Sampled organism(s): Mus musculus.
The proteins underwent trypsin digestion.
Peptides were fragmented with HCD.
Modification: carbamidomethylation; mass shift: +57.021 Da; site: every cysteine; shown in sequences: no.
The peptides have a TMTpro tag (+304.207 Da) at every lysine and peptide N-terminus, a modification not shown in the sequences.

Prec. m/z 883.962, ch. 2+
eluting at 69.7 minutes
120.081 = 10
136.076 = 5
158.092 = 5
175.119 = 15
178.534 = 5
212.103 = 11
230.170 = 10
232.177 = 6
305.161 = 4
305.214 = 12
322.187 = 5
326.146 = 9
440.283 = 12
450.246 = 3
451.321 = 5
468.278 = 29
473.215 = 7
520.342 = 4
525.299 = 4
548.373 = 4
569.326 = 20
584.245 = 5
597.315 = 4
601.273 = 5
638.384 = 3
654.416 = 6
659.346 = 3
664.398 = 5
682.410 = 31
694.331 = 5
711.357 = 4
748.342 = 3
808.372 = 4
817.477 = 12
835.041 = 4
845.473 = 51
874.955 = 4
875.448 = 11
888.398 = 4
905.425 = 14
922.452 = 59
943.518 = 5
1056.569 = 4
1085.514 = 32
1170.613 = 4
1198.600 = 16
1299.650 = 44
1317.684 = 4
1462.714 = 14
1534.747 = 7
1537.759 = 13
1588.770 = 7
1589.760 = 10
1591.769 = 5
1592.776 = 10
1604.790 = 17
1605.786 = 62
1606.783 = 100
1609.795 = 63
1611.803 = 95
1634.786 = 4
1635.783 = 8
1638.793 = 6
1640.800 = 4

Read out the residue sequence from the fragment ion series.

Given a precursor m/z of 883.962 and a charge of 2+, the neutral mass equals 1765.909 Da.

We read the y series from the C-terminus, starting from water plus a proton (19.018):
y1 175.119: +156.101 = R
y2 322.187: +147.068 = F
y3 450.246: +128.059 = Q
y4 597.315: +147.069 = F
y5 711.357: +114.042 = N
y7 922.452: +211.095 = a gap that could be N + P
y8 1085.514: +163.062 = Y
y9 1198.600: +113.086 = L/I
y10 1299.650: +101.050 = T
Step from the final y ion to the whole peptide (MH+): 467.27 = Y with the terminal +304.21

Start at 1.007 (a proton) and follow the b series from the N-terminus:
b1 468.278: +467.271 = Y with the terminal +304.21
b2 569.326: +101.048 = T
b3 682.410: +113.084 = L/I
b4 845.473: +163.063 = Y
b6 1056.569: +211.096 = a gap that could be N + P
b7 1170.613: +114.044 = N
b8 1317.684: +147.071 = F
MH+ - H2O - last b ion: 431.22 = a gap, left open

What the steps support is YTLY[211.096 Da]NFQFR; they leave the rest open. Each L may be isoleucine.

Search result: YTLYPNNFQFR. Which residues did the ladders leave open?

PN accounts for the 211.096 gap (calc. 211.096).
Calculated mass 1765.911 Da; observed 1765.909 Da.

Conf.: 99%
Interpreted peaks:
120.081  immonium F
136.076  immonium Y
158.092  y1-NH3
175.119  y1
212.103  int(PN)
305.161  y2-NH3
305.214  intact tag
322.187  y2
326.146  int(PNN)
440.283  a1
450.246  y3
468.278  b1
473.215  int(PNNF)
569.326  b2
597.315  y4
601.273  int(PNNFQ)
654.416  a3
664.398  b3-H2O
682.410  b3
694.331  y5-NH3
711.357  y5
748.342  int(PNNFQF)
808.372  y6-NH3
817.477  a4
845.473  b4
874.955  p-H2O 2+
875.448  p-NH3 2+
905.425  y7-NH3
922.452  y7
1056.569  b6
1085.514  y8
1170.613  b7
1198.600  y9
1299.650  y10
1317.684  b8